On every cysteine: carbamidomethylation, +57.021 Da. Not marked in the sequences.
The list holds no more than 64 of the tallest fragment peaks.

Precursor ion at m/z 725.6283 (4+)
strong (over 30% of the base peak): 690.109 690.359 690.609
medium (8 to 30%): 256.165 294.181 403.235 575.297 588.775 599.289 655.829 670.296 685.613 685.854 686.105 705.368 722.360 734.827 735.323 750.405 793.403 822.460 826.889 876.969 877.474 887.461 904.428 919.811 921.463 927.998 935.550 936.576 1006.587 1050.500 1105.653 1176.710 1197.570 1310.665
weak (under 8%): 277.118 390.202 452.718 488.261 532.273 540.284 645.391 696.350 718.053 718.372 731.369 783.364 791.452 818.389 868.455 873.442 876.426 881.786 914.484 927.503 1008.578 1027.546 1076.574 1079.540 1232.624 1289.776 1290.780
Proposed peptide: AAPGSQRYSQTGNYELAVALSRWVFK
Match probability: 99%
Other contenders: none in contention
Mods: none; Calculated monoisotopic mass: 2898.4777 Da; Observed mass: 2898.484 Da; Stretches of unproven order: S5-Y8, S9-Q10, G12-N13, Y14-E15, L16-A17, S21-V24, F25-K26
Ion assignments:
mz,ion
690.359,y18 3+
690.109,y24 4+
1006.587,y8
919.811,y24 3+
887.461,y23 3+
1105.653,y9
877.474,y15 2+ M+1
935.550,y7
294.181,y2
927.998,y16 2+ M+1
876.969,y15 2+
822.460,y6
927.503,y16 2+
868.455,y22 3+
645.391,y11 2+
1290.780,y11 M+1
1289.776,y11
791.452,y13 2+

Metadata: The material is from Homo sapiens. Conditions of this sample: strain: U2OS; treatment: untreated; time: 0 h; extract: His10-SUMO-2 conjugate purification (denaturing). Peptides were generated by digestion with trypsin. Fragmentation method: HCD.